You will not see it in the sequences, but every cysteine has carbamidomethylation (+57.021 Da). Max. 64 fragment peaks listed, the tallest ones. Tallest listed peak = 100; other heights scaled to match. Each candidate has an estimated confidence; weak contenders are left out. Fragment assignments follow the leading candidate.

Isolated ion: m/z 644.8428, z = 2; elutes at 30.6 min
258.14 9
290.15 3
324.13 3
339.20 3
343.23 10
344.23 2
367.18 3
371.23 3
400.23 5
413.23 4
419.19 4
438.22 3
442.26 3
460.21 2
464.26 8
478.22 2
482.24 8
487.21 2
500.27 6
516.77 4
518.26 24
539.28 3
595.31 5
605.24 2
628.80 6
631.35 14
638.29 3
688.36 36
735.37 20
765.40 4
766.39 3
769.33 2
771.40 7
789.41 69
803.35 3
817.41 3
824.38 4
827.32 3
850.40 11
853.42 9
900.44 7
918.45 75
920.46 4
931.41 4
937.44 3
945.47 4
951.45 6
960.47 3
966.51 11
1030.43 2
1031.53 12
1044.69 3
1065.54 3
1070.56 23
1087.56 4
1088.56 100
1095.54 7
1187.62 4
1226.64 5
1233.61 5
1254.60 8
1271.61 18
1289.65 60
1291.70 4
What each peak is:
290.15  y2+
419.19  y3+
518.26  y4+
631.35  y5+
688.36  y6+
789.41  y7+
918.45  y8+
1031.53  y9+
1088.56  y10+
1187.62  y11+
258.14  b3+
371.23  b4+
500.27  b5+
771.40  y7-H2O+
900.44  y8-H2O+
1070.56  y10-H2O+
Rank 1: TVGIETGIVEDR
Posterior probability: 0.99
Calculated mass: 1287.6670 Da; Precursor error: +3.1 ppm; Intensity explained: 57%; Bond coverage: 10 of 11; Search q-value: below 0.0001; Protein: Membrane fusion protein, cobalt-zinc-cadmium efflux system (SAMN05444388_104239, A0A1M5MPP1); Protein positions: 67-78; Taxon: Flavobacterium johnsoniae; Observed mass: 1287.671 Da
Probable co-eluting peptide: GHELSNGMFGIK [z=2] - b3+ 324.13, b6+ 638.29, y7+ 766.39, y8+ 853.42, y9+ 966.51, y10+ 1095.54

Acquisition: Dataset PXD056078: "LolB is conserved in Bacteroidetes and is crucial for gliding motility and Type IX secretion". In terms of species, the sample is from Flavobacterium johnsoniae. The proteins had been digested by trypsin. For these measurements the instrument was timsTOF Pro.